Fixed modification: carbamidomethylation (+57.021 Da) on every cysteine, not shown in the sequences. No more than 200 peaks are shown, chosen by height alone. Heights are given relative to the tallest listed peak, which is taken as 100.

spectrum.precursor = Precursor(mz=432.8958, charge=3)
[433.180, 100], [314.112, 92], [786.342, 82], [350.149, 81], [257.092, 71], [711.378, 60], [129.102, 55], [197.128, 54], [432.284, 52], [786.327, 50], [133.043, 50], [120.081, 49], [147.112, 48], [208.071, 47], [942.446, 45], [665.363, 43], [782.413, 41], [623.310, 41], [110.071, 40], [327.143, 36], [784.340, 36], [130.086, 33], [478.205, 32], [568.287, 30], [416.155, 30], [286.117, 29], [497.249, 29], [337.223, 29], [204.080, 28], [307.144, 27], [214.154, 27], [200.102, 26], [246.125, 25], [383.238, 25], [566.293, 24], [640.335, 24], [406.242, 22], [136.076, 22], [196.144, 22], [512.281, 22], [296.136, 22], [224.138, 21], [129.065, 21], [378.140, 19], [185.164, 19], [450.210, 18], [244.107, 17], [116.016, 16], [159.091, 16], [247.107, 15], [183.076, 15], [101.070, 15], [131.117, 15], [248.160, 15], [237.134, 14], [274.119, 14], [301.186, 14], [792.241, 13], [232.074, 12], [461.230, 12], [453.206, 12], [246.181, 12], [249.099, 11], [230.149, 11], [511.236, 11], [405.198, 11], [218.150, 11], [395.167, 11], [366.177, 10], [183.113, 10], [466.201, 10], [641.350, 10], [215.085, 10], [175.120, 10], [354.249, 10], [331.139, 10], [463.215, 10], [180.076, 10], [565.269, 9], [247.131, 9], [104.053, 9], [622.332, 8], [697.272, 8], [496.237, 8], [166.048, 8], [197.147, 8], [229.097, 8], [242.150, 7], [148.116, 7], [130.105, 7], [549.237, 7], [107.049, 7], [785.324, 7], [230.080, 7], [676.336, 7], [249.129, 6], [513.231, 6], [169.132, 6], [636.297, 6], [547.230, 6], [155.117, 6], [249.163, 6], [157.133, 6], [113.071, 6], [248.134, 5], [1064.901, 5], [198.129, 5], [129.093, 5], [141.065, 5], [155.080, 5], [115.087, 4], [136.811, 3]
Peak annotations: 147.112 = y1 +K, 246.181 = y2 +V, 383.238 = y3 +H, 512.281 = y4 +E, 640.335 = y5 +Q, 711.378 = y6 +A, 782.413 = y7 +A, 942.446 = y8 +C, 242.150 = b2 +QI, 129.102 = y1-H2O, 130.086 = y1-NH3, 622.332 = y5-H2O, 623.310 = y5-NH3, 463.215 = y8-NH3++, 224.138 = b2-H2O, 337.223 = b3-H2O, 497.249 = b4-H2O, 568.287 = b5-H2O, 101.070 = a1, 214.154 = a2, 366.177 = internal-EHV, 395.167 = internal-QEH, 466.201 = internal-AQEH, 110.071 = imm H, 133.043 = imm C(cam), 130.105 = y1-H2O M+1, 148.116 = y1 M+1
Possible identities:
#1 QIICAAQEHVK (confidence 99%)
Modifications: only the fixed ones
Elemental formula: C55H93N17O17S
Calculated mass: 1295.6656 Da
Error: -0.0 ppm
Matched intensity: 30%
Backbone bonds with an ion: 9 of 10
Observed mass: 1295.666 Da
Order not shown by the fragments: Q1-I2

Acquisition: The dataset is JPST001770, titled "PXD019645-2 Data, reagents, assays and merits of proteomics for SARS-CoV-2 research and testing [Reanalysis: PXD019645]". The proteins underwent trypsin digestion. Note that the instrument was Orbitrap Fusion Lumos.